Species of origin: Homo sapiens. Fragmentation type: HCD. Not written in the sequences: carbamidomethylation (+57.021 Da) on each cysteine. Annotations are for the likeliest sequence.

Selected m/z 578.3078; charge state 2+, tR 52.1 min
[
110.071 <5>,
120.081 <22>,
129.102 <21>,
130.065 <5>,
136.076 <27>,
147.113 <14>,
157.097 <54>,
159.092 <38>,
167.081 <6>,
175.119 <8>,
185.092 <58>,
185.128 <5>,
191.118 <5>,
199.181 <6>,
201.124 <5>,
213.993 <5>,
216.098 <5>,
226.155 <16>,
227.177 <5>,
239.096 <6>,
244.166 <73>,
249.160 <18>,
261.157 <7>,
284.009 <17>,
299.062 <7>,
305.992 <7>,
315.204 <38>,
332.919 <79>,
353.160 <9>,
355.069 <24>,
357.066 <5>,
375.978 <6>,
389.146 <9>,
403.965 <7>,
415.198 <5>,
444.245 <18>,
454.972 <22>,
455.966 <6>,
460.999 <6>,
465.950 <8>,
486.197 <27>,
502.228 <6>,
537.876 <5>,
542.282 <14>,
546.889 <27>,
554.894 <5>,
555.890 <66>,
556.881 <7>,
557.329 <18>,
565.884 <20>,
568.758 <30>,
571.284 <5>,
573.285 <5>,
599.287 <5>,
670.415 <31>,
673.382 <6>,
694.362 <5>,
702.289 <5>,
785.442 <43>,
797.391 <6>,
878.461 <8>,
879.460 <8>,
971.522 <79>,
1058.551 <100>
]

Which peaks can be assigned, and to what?
| m/z | ion |
|---|---|
| 129.102 | y1-H2O |
| 147.113 | y1 |
| 157.097 | a2 |
| 159.092 | imm W |
| 167.081 | b2-H2O |
| 185.092 | b2 |
| 199.181 | internal LL-CO |
| 226.155 | y2-H2O |
| 227.177 | internal LL |
| 244.166 | y2 |
| 315.204 | y3 |
| 353.160 | b3-H2O |
| 389.146 | internal SWD |
| 415.198 | internal WDL |
| 444.245 | y4 |
| 486.197 | b4 |
| 502.228 | internal SWDL |
| 557.329 | y5 |
| 571.284 | a5 |
| 599.287 | b5 |
| 670.415 | y6 |
| 694.362 | b6-H2O |
| 785.442 | y7 |
| 971.522 | y8 |
| 1058.551 | y9 |

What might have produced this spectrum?
PSWDLLEAPK (prob. 99%)

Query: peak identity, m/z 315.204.
Ion y3 is the peak at m/z 315.204: the last 3 residues (APK), charge 1+.

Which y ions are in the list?
y1, y2, y3, y4, y5, y6, y7, y8 and y9.

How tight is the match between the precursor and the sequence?
With a calculated m/z of 578.3059, the error comes to +3.3 ppm.